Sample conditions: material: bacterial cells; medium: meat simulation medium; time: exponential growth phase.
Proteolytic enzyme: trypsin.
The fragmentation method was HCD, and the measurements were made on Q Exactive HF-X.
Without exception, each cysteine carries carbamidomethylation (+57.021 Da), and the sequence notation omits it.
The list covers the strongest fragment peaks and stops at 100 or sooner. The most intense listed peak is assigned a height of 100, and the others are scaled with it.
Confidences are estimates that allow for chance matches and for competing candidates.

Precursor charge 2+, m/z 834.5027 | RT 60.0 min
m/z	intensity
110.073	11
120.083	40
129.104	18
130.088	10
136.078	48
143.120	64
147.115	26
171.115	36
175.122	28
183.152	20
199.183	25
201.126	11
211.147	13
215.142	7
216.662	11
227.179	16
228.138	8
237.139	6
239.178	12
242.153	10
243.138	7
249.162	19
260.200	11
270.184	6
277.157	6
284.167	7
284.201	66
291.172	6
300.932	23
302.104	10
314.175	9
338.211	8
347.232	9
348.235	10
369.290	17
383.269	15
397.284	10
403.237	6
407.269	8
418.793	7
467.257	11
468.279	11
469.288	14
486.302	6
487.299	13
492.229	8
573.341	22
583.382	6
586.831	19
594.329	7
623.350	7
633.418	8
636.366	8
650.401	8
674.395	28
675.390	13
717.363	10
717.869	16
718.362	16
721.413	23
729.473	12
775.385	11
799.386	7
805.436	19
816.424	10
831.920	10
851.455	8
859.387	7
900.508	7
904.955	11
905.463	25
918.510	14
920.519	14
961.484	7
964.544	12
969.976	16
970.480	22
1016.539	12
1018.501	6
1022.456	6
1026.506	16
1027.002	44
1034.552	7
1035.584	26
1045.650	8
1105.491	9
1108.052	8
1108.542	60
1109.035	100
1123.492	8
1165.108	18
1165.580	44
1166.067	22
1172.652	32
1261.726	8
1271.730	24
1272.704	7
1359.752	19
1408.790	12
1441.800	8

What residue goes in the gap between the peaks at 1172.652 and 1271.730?
That is a gap of 99.078, so it matches valine (V) (residue mass 99.068).

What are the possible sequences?
LIGIVHALEVSEFIK
Chance of being right: 99%

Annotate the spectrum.
imm H 110.073
imm F 120.083
y_1-H2O 129.104
y_1-NH3 130.088
y_1 147.115
a_2 199.183
b_2 227.179
y_2 260.200
internal GIV 270.184
b_3 284.201
internal ALE 314.175
a_4 369.290
internal IGIV 383.269
b_4 397.284
y_3 407.269
y_10 2+ 586.831
y_5 623.350
b_6 633.418
y_11 2+ 636.366
y_13 2+ 721.413
y_7 851.455
y_8 964.544
y_9 1035.584
b_10 1045.650
y_10 1172.652
b_12 1261.726
y_11 1271.730
b_13 1408.790
y_13 1441.800
Looks chimeric with: GIIYNEFIDREDDIMTGIVER, charge 3, m/z 833.42; its peaks: b_2 171.115, y_1 175.122, y_3 403.237, y_5 573.341, y_6 674.395, y_7 805.436